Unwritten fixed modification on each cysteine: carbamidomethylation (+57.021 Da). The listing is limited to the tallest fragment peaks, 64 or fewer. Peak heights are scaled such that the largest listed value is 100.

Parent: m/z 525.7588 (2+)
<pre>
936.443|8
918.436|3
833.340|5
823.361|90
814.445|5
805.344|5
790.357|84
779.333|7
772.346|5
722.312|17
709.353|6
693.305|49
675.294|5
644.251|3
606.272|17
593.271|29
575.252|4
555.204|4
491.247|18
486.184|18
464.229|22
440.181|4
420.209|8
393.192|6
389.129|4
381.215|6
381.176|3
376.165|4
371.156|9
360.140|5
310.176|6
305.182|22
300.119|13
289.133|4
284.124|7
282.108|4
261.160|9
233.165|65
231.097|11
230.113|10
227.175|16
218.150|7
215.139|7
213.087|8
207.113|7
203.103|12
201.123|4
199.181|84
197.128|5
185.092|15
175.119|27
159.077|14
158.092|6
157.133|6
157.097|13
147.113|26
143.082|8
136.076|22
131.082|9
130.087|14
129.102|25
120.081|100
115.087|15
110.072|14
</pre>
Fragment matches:
ion	m/z
y1 +K	147.113
y2 +A	218.150
y3 +S	305.182
y4 +D	420.209
y5 +A	491.247
y6 +D	606.272
y7 +S	693.305
y8 +P	790.357
b2 +LF	261.160
y1-H2O	129.102
y1-NH3	130.087
y2-NH3	201.123
y7-H2O	675.294
y8-H2O	772.346
a2	233.165
int SA-CO	131.082
int PS-CO	157.097
int SA	159.077
int PS	185.092
int PSD-H2O	282.108
int PSD	300.119
int PSDA	371.156
int SDAD	389.129
int PSDAD	486.184
imm F	120.081
Best match: LFPSDADSAK - 0.99
PTMs: none | Calculated monoisotopic mass: 1049.5029 Da | Share of listed intensity explained: 52% | Bond coverage: 8 of 9 | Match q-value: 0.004 | Peptide ends: one end was not made by the enzyme

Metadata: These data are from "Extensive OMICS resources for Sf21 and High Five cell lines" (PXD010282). Organisms in this study: Spodoptera frugiperda and Trichoplusia ni. The protease here was trypsin. Multiply charged fragments may be listed at their singly charged m/z, since the data were charge-deconvoluted.